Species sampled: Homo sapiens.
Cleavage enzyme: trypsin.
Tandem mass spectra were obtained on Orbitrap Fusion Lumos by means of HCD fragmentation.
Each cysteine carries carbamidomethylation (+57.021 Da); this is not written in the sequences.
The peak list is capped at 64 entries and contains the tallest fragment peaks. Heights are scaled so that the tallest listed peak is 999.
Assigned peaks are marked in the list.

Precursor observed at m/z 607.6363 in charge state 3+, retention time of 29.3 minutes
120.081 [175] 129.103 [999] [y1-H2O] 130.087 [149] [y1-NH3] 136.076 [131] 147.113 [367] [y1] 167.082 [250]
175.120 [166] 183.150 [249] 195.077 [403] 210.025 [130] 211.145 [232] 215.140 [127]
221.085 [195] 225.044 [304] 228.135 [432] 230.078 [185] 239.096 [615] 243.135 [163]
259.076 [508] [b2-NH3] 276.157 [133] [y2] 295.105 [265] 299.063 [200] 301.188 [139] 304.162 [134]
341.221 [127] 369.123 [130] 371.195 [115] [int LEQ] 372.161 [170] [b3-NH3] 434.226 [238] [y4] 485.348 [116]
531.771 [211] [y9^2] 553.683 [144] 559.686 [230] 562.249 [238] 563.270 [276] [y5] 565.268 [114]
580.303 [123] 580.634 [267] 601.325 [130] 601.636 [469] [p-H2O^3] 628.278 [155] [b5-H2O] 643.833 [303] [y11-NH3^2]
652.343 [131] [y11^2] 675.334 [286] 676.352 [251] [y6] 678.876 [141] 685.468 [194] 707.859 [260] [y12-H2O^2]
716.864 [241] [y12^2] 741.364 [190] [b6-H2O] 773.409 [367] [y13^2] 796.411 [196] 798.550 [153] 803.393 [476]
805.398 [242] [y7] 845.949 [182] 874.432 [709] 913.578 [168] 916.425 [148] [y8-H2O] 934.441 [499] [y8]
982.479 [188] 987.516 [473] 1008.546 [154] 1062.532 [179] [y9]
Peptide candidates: {"QM[Oxidation]LEQLKEEIEASEK": 0.99}
PTMs: oxidation on M2 | Elemental formula: C76H129N19O30S | Calculated monoisotopic mass: 1819.8873 Da | Precursor mass error: -0.2 ppm | Share of listed intensity explained: 41% | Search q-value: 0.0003 | Protein match: Centrosomal protein of 164 kDa (CEP164, Q9UPV0) | Taxon: Homo sapiens | Observed mass: 1819.887 Da | Order not shown by the fragments: Q1-M2, Q5-L6, A12-S13